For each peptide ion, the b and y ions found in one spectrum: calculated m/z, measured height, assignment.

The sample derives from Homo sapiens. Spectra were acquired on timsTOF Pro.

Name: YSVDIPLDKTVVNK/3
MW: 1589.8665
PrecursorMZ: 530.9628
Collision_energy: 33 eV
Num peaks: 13
261.156 87 y2
350.171 55 b3
360.224 80 y3
458.777 75 y8²⁺
459.293 100 y4
465.198 64 b4
507.303 91 y9²⁺
560.340 49 y5
803.462 75 y7
903.446 43 b8
916.546 58 y8
1013.599 59 y9
1132.589 54 b10

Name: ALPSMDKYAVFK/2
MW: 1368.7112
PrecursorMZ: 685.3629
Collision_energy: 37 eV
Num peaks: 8
393.250 80 y3
627.350 99 y5
743.376 59 b7
755.445 35 y6
870.472 100 y7
1001.512 33 y8
1088.544 79 y9
1185.597 58 y10

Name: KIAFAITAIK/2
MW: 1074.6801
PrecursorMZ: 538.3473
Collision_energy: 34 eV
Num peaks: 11
331.234 68 y3
432.282 66 y4
531.329 64 b5
545.366 94 y5
616.403 100 y6
644.413 83 b6
745.461 82 b7
763.471 60 y7
816.498 47 b8
834.508 91 y8
947.592 58 y9